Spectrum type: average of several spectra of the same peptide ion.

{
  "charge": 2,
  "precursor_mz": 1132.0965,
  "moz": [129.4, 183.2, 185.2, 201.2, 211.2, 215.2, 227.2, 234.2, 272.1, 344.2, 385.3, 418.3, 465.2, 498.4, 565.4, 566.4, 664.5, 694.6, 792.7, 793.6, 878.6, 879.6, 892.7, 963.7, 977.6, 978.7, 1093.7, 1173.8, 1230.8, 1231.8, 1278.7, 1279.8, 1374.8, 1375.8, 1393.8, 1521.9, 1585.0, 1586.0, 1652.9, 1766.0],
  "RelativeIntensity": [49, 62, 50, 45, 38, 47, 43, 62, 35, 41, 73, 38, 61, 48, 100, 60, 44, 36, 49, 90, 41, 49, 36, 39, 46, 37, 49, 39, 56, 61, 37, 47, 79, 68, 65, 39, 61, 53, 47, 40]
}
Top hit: LTFSDDPLGSGPLAVEVFAISK (99%)
Calculated mass: 2262.1784 Da
Peaks accounted for: {"y2": 234.2, "y4": 418.3, "y5": 565.4, "y6": 664.5, "y7": 793.6, "y8": 892.7, "y9": 963.7, "y11": 1173.8, "y12": 1230.8, "y14": 1374.8, "y16": 1585.0, "b2": 215.2, "b3-H2O": 344.2, "y14+i": 1375.8, "y16+i": 1586.0}

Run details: Organism of origin: Zea mays. The spectra were recorded with HCD fragmentation. Expect fragment mass errors of up to 0.5 m/z.